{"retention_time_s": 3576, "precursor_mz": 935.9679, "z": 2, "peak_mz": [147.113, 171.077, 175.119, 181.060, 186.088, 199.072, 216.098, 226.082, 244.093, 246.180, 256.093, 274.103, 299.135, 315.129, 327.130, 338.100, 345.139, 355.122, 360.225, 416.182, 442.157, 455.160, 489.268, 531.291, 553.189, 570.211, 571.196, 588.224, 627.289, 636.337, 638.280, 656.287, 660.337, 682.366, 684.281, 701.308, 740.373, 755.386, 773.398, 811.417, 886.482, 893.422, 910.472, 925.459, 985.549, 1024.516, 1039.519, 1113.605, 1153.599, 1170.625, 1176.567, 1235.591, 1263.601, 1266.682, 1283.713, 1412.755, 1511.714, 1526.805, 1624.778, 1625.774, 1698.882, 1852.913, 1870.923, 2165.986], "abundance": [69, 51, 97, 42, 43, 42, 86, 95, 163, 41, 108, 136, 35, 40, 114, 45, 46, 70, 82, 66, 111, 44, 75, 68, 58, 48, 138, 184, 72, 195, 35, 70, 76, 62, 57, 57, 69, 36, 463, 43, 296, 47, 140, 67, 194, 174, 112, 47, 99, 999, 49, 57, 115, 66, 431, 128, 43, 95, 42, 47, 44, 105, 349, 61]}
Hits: {"GDTANEIGQVLHFENVK": 0.99}
Mods: none
Molecular formula: C81H127N23O28
Calculated monoisotopic mass: 1869.9221 Da
Precursor error: -0.5 ppm
Share of listed intensity explained: 73%
Cleavages seen: 15 of 16
Species: Homo sapiens
Neutral mass: 1869.921 Da
Order not fixed by the main ion series: G1-D2
Identified fragments:
m/z 147.113: y1
m/z 186.088: internal AN
m/z 216.098: internal NE-CO
m/z 226.082: internal NE-H2O
m/z 244.093: internal NE
m/z 246.180: y2
m/z 256.093: b3-H2O
m/z 274.103: b3
m/z 315.129: internal ANE
m/z 327.130: b4-H2O
m/z 345.139: b4
m/z 360.225: y3
m/z 442.157: b5-NH3
m/z 489.268: y4
m/z 570.211: b6-H2O
m/z 571.196: b6-NH3
m/z 588.224: b6
m/z 636.337: y5
m/z 684.281: b7-NH3
m/z 701.308: b7
m/z 755.386: y6-H2O
m/z 773.398: y6
m/z 886.482: y7
m/z 985.549: y8
m/z 1113.605: y9
m/z 1153.599: y10-NH3
m/z 1170.625: y10
m/z 1235.591: b12
m/z 1266.682: y11-NH3
m/z 1283.713: y11
m/z 1412.755: y12
m/z 1511.714: b14
m/z 1526.805: y13
m/z 1625.774: b15
m/z 1698.882: y15
m/z 1870.923: precursor

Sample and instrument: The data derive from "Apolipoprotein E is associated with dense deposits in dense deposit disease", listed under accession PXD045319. organism=Homo sapiens. Recorded for this sample: material: laser-microdissected glomeruli (FFPE kidney biopsy); clinical group: dense deposit disease. The peptides result from digestion with trypsin.